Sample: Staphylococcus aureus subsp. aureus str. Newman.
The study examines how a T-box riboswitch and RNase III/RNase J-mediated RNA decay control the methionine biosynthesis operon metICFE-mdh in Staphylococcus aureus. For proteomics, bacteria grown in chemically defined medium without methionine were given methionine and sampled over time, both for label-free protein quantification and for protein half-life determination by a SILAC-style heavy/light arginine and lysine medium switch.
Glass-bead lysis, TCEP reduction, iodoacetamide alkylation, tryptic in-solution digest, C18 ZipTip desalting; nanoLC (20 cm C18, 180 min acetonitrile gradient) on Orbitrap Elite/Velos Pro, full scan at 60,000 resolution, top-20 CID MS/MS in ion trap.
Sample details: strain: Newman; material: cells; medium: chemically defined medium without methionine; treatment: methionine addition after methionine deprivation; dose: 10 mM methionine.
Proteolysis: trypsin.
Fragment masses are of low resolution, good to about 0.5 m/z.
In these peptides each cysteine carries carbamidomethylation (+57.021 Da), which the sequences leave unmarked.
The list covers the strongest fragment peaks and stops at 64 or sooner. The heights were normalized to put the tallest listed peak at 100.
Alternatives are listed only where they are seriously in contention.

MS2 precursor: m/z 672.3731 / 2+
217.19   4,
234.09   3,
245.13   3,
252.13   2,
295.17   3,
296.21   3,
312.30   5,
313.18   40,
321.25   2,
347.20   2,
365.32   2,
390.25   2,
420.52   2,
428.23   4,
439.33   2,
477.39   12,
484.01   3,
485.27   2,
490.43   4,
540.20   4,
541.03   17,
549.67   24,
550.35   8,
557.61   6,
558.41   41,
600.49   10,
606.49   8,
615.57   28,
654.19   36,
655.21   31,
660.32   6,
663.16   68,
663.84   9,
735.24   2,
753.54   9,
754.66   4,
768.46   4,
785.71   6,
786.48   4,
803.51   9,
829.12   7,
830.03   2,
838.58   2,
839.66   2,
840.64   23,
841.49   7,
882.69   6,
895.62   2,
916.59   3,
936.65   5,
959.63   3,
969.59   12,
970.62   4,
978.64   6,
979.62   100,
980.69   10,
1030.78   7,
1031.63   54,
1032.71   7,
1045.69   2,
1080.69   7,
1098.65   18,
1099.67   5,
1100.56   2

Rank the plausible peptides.
LDK[+8.0142]PNLNIDQR[+10.0083] [99%]

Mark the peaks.
y2: 313.18
y3: 428.23
y4: 541.03
y6: 768.46
y8: 979.62
y8^2: 490.43
b3: 365.32
b7: 803.51
b8: 916.59
b9: 1031.63
y2-H2O: 295.17
y2-NH3: 296.21
y9-NH3: 1098.65
b3-H2O: 347.20
y9^2 or b5-H2O: 558.41
prec-H2O^2: 663.16
y8 13C: 980.69
b9 13C: 1032.71
y9-NH3 13C: 1099.67

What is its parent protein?
HTH-type transcriptional regulator TcaR (tcaR, A6QJJ8), residues 83 to 93.

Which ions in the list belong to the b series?
b3, b7, b8 and b9.